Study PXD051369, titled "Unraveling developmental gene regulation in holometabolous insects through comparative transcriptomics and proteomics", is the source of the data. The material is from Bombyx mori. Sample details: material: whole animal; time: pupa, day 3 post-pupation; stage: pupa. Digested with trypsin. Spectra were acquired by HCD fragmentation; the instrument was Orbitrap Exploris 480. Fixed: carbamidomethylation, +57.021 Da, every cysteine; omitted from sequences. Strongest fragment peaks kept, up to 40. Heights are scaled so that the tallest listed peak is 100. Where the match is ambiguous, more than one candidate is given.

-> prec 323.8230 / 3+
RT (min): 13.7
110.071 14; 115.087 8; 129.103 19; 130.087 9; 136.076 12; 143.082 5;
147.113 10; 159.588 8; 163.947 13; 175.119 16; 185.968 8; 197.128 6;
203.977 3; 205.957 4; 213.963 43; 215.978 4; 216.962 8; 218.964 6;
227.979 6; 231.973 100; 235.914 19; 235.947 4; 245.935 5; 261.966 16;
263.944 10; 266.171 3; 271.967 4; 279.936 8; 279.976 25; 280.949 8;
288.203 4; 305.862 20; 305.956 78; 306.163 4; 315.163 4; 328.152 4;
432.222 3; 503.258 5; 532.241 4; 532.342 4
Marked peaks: 147.113: y(1); 129.103: y(1)-H2O; 130.087: y(1)-NH3; 328.152: b(3)-H2O; 110.071: imm(H); 136.076: imm(Y)
Peptide candidates:
* HAHADQYK (confidence 0.60)
* another sequence or form (confidence 0.40)
Measured neutral mass: 968.447 Da